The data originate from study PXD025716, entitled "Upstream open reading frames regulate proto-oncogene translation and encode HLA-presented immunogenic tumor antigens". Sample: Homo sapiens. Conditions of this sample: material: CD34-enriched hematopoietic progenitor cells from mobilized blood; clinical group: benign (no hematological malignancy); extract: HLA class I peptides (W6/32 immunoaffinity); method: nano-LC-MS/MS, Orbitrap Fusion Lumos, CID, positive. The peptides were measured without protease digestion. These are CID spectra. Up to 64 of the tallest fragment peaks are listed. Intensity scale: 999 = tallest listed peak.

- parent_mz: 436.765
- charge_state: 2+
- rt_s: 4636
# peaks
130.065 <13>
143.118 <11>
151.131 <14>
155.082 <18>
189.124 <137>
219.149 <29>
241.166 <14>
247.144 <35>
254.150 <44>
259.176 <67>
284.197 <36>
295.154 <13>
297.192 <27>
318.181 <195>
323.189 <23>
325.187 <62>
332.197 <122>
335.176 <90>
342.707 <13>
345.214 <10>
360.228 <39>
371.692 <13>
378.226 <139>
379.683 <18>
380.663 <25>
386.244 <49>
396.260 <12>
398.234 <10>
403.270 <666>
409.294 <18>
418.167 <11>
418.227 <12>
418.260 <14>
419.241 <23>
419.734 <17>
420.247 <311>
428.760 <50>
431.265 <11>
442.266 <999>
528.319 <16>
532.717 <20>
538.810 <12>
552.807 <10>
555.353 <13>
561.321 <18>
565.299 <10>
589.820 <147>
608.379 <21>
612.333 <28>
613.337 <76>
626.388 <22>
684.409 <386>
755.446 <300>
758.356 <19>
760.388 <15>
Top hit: FVALPGVAV
Chance of being right: 99%
Mods: none | Calculated monoisotopic mass: 871.5167 Da | Matched intensity: 66% | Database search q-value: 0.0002 | From protein: Cytochrome c oxidase subunit 6A1, mitochondrial (COX6A1, P12074) | Organism: Homo sapiens | Neutral mass: 871.515 Da
Annotation:
  155.082 internal PG
  189.124 y2
  219.149 a2
  247.144 b2
  254.150 internal PGV
  284.197 internal VAL
  318.181 b3
  325.187 internal PGVA
  345.214 y4
  403.270 a4
  431.265 b4
  442.266 y5
  528.319 b5
  555.353 y6
  626.388 y7
  684.409 b7
  755.446 b8